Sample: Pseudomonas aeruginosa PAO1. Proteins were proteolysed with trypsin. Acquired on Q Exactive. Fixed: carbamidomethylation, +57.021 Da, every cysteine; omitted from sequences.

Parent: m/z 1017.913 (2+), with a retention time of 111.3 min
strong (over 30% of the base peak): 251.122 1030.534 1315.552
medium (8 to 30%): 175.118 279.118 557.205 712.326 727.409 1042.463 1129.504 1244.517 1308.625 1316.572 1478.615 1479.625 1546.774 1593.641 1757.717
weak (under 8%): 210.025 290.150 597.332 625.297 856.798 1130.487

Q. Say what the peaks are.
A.
175.118 → y(1)
251.122 → a(2)
279.118 → b(2)
557.205 → b(4)
625.297 → y(5)
712.326 → y(6)
1042.463 → y(9)
1129.504 → y(10)
1244.517 → y(11)
1315.552 → y(12)
1478.615 → y(13)
1479.625 → y(13) isotope
1593.641 → y(14)

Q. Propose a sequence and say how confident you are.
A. MFYDYADSGSWSEGTYR, probability 0.99

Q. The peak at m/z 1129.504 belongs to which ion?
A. That's y(10) at m/z 1129.504, in other words the last 10 residues (SGSWSEGTYR), charge 1+.

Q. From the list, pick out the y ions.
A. y1, y5, y6, y9, y10, y11, y12, y13 and y14.

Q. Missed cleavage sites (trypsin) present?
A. No missed cleavages.